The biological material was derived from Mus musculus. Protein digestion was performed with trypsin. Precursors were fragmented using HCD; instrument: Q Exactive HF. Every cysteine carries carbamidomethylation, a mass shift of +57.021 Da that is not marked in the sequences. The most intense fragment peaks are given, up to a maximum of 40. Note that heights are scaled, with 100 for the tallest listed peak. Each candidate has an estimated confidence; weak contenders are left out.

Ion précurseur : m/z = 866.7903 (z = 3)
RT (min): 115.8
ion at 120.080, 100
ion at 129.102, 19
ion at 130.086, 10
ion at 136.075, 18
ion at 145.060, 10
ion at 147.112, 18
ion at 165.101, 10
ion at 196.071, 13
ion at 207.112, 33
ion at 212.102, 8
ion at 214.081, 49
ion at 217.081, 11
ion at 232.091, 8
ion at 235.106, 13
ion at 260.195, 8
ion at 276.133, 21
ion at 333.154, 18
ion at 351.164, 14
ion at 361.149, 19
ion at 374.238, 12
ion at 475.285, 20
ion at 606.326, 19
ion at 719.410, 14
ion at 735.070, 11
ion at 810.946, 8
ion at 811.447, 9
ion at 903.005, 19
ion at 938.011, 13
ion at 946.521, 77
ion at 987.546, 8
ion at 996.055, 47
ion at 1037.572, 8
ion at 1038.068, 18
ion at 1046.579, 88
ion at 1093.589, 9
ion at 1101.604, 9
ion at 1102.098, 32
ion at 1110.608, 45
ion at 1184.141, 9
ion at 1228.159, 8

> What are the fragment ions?
120.080 imm(F)
129.102 y1-H2O
130.086 y1-NH3
145.060 b2
147.112 y1
207.112 internal SF-CO
214.081 b3-H2O
232.091 b3
235.106 internal SF
260.195 y2
276.133 internal FQ
361.149 b4-H2O
374.238 y3
475.285 y4
606.326 y5
719.410 y6
810.946 y13++
811.447 y13++ iso1
903.005 y15++
938.011 y16-NH3++
946.521 y16++
987.546 y17-NH3++
996.055 y17++
1037.572 y18-H2O++
1038.068 y18-NH3++
1046.579 y18++
1101.604 y19-H2O++
1102.098 y19-NH3++
1110.608 y19++
1184.141 y20++

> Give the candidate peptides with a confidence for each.
GSSFQTVSALFRENLNKLMTNLK
Estimated probability: 99%

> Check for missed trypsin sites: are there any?
2 missed: after R12 and K17.